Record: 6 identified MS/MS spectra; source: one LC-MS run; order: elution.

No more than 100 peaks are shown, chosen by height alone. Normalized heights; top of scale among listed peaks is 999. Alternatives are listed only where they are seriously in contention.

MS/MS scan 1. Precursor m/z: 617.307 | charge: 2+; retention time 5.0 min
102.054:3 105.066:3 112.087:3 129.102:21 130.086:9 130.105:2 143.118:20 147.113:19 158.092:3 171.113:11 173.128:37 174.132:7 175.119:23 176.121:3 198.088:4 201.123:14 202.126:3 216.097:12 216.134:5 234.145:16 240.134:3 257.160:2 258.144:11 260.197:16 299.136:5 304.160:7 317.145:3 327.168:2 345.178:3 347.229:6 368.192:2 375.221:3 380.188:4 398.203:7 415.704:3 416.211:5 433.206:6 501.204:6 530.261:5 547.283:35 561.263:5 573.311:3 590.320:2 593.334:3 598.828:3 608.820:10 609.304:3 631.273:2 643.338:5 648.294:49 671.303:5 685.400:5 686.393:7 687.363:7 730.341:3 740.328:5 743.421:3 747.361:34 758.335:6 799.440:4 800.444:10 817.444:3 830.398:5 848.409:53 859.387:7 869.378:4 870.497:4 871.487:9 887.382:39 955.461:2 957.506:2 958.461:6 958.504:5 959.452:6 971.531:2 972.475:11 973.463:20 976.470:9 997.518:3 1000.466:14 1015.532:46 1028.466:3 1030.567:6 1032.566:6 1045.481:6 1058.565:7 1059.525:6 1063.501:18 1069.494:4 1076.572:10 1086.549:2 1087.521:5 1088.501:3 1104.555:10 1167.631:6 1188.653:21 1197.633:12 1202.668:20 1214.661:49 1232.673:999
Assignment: GLSQTVSQEER (0.90)
Ion assignments: immonium E 102.05; immonium R-NH3 112.09; a2+ 143.12; y1-NH3+ 158.09; b2+ 171.11; y1+ 175.12; y1+ iso1 176.12; b3-H2O+ 240.13; b3+ 258.14; y2+ 304.16; b4-H2O+ 368.19; y7-H2O++ 415.70; y3+ 433.21; y4+ 561.26; y5-NH3+ 631.27; y5+ 648.29; y6-NH3+ 730.34; y6+ 747.36; y7-H2O+ 830.40; y7+ 848.41; y8-H2O+ 958.46; y8+ 976.47; y9-H2O+ 1045.48; y9+ 1063.50

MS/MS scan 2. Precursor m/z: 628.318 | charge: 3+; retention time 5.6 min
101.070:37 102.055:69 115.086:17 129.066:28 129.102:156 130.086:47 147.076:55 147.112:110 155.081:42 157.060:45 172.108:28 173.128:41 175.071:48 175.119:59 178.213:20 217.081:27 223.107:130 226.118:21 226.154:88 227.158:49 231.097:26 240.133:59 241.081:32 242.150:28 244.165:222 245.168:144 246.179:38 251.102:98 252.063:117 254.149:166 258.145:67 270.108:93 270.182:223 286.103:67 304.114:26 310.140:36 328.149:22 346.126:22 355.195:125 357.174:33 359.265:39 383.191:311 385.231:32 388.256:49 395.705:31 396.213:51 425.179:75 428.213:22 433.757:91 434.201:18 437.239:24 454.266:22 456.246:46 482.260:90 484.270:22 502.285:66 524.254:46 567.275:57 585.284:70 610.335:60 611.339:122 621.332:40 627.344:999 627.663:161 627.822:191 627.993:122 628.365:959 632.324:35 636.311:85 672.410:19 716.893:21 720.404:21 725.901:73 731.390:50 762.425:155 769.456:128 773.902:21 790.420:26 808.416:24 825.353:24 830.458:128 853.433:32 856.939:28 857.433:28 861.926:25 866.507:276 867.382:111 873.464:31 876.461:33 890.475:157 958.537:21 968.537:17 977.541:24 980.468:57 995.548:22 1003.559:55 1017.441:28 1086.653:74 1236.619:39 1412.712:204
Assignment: SSEEPTEKEPPGQLQVK (0.98)
Ion assignments: immonium Q 101.07; immonium E 102.06; y1-H2O+ 129.10; y1-NH3+ 130.09; a2+ 147.08; y1+ 147.11; b2-H2O+ 157.06; b2+ 175.07; y4++ 244.17; y2+ 246.18; b3-H2O+ 286.10; b3+ 304.11; internal EPT-H2O 310.14; internal EPT 328.15; internal SEE 346.13; internal KEP 355.20; y7++ 385.23; y8++ 433.76; internal PTEK 456.25; internal PTEKE 585.28; internal PPGQLQ 621.33; y6+ 672.41; y13-H2O++ 716.89; y13++ 725.90; y7+ 769.46; y14++ 790.42; y8+ 866.51; y9-H2O+ 977.54; y9+ 995.55; b9+ 1017.44

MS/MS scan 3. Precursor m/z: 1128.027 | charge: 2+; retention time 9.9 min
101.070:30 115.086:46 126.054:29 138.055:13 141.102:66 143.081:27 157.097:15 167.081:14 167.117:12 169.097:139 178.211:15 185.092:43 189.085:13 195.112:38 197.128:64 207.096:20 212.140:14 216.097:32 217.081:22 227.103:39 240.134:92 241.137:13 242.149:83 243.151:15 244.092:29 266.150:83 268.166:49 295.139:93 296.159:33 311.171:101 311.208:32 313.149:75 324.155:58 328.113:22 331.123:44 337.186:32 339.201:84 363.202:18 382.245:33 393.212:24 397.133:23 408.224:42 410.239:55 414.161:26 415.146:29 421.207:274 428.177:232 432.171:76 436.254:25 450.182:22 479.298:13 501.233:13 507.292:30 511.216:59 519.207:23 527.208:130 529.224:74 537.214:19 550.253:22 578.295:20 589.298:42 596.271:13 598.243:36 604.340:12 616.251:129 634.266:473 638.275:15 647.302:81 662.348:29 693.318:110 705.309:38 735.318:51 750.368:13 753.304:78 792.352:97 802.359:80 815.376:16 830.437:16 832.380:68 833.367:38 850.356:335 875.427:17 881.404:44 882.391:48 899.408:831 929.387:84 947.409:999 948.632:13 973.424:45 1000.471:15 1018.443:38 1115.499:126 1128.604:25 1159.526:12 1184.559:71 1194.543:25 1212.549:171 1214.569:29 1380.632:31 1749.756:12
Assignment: AAVPAPPPEPEGQDPPAPSQDTS (0.99)
Ion assignments: immonium Q 101.07; a2+ 115.09; b2+ 143.08; y2-H2O+ 189.09; y2+ 207.10; b3+ 242.15; b3+ iso1 243.15; internal PAP 266.15; internal AVP 268.17; internal PSQ-H2O 295.14; a4+ 311.21; internal PSQ 313.15; internal PPE 324.16; internal SQD 331.12; b4+ 339.20; internal PAPP 363.20; a5+ 382.25; b5+ 410.24; internal PPPE 421.21; internal PSQD 428.18; y4-H2O+ 432.17; y4+ 450.18; a6+ 479.30; b6+ 507.29; y5-H2O+ 519.21; internal PEGQD 527.21; internal PSQDT 529.22; y5+ 537.21; internal PPEPE 550.25; internal PPAPSQ 578.30; internal PAPPPE 589.30; b7+ 604.34; y6-H2O+ 616.25; y6+ 634.27; internal PEPEGQ 638.28; internal PPPEPE 647.30; y7+ 705.31; y8+ 802.36; b9+ 830.44; y9-H2O+ 881.40; y9-NH3+ 882.39; y9+ 899.41

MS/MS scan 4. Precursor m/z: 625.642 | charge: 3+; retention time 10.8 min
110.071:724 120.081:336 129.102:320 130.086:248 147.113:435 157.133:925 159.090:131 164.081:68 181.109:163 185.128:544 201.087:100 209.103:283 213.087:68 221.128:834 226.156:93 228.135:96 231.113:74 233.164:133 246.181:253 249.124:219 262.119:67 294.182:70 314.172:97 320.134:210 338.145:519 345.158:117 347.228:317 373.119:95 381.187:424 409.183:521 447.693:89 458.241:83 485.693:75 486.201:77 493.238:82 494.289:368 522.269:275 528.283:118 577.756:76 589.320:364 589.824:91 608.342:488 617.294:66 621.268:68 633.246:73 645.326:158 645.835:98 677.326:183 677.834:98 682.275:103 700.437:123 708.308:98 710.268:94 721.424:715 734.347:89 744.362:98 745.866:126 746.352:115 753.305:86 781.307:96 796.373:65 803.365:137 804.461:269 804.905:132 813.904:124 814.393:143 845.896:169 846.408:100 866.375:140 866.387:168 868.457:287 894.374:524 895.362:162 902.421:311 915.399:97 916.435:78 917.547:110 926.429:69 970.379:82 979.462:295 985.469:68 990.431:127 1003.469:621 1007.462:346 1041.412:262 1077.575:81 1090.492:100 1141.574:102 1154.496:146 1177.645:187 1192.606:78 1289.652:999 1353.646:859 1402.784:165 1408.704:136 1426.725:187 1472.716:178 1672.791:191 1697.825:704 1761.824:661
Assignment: LAEAHPDC(+57.02)LM(+15.99)LNFTVK (0.99)
Ion assignments: immonium H 110.07; immonium F 120.08; y1-H2O+ 129.10; y1-NH3+ 130.09; y1+ 147.11; a2+ 157.13; internal AH-CO 181.11; b2+ 185.13; internal AE 201.09; internal AH 209.10; internal PD 213.09; internal FT-CO 221.13; internal LN 228.14; internal FT-H2O 231.11; y2+ 246.18; internal FT 249.12; internal NF 262.12; b3+ 314.17; internal EAH-H2O 320.13; internal EAH 338.15; y3+ 347.23; internal PDC(+57.02) 373.12; internal AEAH 409.18; b8++ 447.69; internal PDC(+57.02)L 486.20; y4+ 494.29; b5+ 522.27; b10++ 577.76; y5+ 608.34; y11-CH4SO++ 645.33; y11++ 677.33; y6+ 721.42; b7+ 734.35; y12++ 745.87; y7-CH4SO+ 804.46; y14-CH4SO++ 813.90; y14++ 845.90; a8+ 866.39; y7+ 868.46; b8+ 894.37; y8-CH4SO+ 917.55; a9+ 979.46; b9+ 1007.46; y9-CH4SO+ 1077.58; b10-CH4SO+ 1090.49; y9+ 1141.57; b10+ 1154.50; y10-CH4SO+ 1192.61; y11-CH4SO+ 1289.65; y11+ 1353.65; y12-H2O+ 1472.72; y14-H2O+ 1672.79; y15-CH4SO+ 1697.83; y15+ 1761.82

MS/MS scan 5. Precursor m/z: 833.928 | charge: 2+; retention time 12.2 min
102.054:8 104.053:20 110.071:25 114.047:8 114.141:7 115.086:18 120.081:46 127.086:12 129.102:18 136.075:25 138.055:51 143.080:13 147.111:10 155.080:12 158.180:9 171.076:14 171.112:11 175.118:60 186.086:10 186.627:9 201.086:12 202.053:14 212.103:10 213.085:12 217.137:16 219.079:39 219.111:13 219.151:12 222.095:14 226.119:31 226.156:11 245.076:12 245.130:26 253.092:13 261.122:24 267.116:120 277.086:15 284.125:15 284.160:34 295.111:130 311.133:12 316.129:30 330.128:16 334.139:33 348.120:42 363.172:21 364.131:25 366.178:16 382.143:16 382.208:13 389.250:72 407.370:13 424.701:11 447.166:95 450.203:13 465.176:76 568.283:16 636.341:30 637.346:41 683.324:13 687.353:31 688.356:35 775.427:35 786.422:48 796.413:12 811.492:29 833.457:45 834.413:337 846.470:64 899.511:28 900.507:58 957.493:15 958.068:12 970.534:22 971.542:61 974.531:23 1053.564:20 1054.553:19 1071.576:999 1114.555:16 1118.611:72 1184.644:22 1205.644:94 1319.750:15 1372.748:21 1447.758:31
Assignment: MYSTIPQASALDLTR (0.99)
Ion assignments: immonium M 104.05; immonium Y 136.08; y1+ 175.12; internal PQ 226.12; a2+ 267.12; b2+ 295.11; b3-H2O+ 364.13; b3+ 382.14; y3+ 389.25; b4-H2O+ 465.18; y7+ 775.43; y8+ 846.47; y9-NH3+ 957.49; y9+ 974.53; y10-H2O+ 1053.56; y10-NH3+ 1054.55; y10+ 1071.58; y11+ 1184.64; y13+ 1372.75

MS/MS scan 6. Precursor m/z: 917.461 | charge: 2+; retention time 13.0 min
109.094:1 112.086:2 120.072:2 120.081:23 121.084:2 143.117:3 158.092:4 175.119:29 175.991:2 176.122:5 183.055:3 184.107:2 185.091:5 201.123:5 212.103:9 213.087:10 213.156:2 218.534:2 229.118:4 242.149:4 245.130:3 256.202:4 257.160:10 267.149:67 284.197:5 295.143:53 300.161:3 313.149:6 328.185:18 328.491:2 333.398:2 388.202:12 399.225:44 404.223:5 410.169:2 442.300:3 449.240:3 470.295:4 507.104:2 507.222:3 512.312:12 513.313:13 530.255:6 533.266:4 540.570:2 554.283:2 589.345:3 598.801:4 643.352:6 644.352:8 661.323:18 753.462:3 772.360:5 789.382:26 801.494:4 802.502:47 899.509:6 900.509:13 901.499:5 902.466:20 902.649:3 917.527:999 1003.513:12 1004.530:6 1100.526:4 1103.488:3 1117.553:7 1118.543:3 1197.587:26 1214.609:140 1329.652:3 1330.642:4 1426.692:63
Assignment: FFIPDPNTLQQEQTR (0.99)
Ion assignments: immonium R-NH3 112.09; immonium F 120.08; immonium F iso1 121.08; y1-NH3+ 158.09; y1+ 175.12; y1+ iso1 176.12; internal PN-CO 184.11; internal PD-CO 185.09; internal PN 212.10; internal PD 213.09; internal LQ 242.15; a2+ 267.15; b2+ 295.14; internal PNT 313.15; y3+ 404.22; y4+ 533.27; y10-H2O++ 598.80; y5+ 661.32; y6-NH3+ 772.36; y6+ 789.38; y7+ 902.47; y8+ 1003.51; y9-NH3+ 1100.53; y9+ 1117.55; y10-NH3+ 1197.59; y10+ 1214.61; y12+ 1426.69

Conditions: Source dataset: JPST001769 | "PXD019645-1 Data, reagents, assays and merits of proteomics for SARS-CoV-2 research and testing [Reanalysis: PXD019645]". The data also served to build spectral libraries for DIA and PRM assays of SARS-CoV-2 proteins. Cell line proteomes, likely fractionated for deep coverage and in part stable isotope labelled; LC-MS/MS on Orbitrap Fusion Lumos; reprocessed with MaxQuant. The peptides result from digestion with trypsin. Acquired on Orbitrap Fusion Lumos.